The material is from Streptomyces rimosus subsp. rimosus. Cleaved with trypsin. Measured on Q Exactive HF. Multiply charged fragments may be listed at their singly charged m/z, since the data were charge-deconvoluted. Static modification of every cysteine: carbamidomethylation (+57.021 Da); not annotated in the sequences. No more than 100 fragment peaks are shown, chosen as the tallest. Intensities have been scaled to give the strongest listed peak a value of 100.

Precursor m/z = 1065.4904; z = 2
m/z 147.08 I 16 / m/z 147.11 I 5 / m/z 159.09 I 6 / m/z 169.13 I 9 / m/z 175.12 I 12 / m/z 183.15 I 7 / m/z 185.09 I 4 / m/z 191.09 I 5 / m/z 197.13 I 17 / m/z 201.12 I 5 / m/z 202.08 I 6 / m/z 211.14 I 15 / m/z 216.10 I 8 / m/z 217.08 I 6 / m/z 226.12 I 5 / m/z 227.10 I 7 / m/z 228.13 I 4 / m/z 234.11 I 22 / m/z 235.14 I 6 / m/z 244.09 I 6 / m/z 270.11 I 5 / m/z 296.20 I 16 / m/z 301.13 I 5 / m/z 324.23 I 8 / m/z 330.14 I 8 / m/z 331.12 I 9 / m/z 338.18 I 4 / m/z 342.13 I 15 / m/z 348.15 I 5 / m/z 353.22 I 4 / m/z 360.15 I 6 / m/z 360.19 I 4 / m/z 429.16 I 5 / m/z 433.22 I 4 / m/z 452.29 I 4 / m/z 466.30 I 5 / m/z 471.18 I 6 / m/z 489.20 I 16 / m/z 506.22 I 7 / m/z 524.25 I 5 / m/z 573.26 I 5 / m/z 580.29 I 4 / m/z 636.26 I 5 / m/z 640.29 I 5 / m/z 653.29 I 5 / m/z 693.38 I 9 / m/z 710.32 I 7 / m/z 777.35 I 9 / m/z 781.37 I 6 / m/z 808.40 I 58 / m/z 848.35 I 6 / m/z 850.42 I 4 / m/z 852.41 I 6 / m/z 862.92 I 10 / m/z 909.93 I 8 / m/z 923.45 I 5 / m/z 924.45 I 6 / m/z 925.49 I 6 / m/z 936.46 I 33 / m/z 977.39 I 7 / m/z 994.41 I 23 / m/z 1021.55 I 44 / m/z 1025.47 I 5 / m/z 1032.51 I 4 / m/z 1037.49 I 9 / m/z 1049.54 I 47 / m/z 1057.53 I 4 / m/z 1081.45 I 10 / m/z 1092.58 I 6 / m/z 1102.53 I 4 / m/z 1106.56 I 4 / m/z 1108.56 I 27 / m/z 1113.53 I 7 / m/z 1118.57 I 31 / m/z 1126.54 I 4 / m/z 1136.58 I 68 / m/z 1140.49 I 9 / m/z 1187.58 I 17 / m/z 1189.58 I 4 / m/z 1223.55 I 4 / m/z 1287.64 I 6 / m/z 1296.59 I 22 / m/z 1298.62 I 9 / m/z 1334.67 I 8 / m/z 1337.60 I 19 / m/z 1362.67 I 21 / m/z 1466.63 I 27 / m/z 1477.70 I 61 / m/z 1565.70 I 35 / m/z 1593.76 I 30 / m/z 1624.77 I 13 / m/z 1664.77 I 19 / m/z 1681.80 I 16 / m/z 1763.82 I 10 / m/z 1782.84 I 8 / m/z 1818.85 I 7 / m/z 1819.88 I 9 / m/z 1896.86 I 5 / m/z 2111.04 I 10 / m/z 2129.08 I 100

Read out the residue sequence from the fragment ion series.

The precursor at m/z 1065.4904, charge 2+, has a neutral mass of 2128.966 Da.

For the y series, read from the C-terminus and start from water plus a proton (19.018):
y1 147.08: +128.06 = Q
y2 234.11: +87.03 = S
y3 348.15: +114.04 = N
y5 506.22: +158.07 = perhaps A + S, or G + T (order unknown)
y6 653.29: +147.07 = F
y? 994.41: +341.12 = residues left unassigned
y? 1081.45: +87.04 = S
Last y -> MH+ (whole peptide): 1048.52 = residues left unassigned

The b series goes from the N-terminus, and its starting value is a proton (1.007):
b? 433.22: +432.21 = residues left unassigned
b? 580.29: +147.07 = F
b? 693.38: +113.09 = L/I
b? 808.40: +115.02 = D
b? 936.46: +128.06 = Q
b? 1049.54: +113.08 = L/I
b? 1136.58: +87.04 = S
b? 1362.67: +226.09 = perhaps E + P (order unknown)
b? 1477.70: +115.03 = D
b? 1624.77: +147.07 = F
b? 1681.80: +57.03 = G
b? 1782.84: +101.04 = T
Interval from the last b ion to the full peptide (MH+ less H2O): 329.12 = residues left unassigned

What the steps support is <gap 432.21>FLDQLS<gap 226.09>DFGTNSQ; they leave the rest open. Any L could be I.

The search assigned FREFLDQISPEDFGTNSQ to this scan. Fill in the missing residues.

432.21 = FRE (calculated 432.212)
226.09 = PE (calculated 226.095)
Total: 2128.970 Da calculated, 2128.966 Da from the precursor.

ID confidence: 0.99
Assigned peaks:
147.08	y1
185.09	int. SP
201.12	int. IS
202.08	int. NS
216.10	y2-H2O
217.08	y2-NH3
227.10	int. PE
234.11	y2
244.09	int. DQ
330.14	y3-H2O
331.12	y3-NH3
342.13	int. PED
348.15	y3
360.15	int. GTNS
429.16	int. SPED
433.22	b3
489.20	y5-NH3
506.22	y5
580.29	b4
636.26	y6-NH3
653.29	y6
693.38	b5
808.40	b6
936.46	b7
977.39	y9-NH3
994.41	y9
1021.55	a8
1032.51	b8-NH3
1049.54	b8
1081.45	y10
1118.57	b9-H2O
1136.58	b9
1362.67	b11
1477.70	b12
1624.77	b13
1664.77	b14-NH3
1681.80	b14
1782.84	b15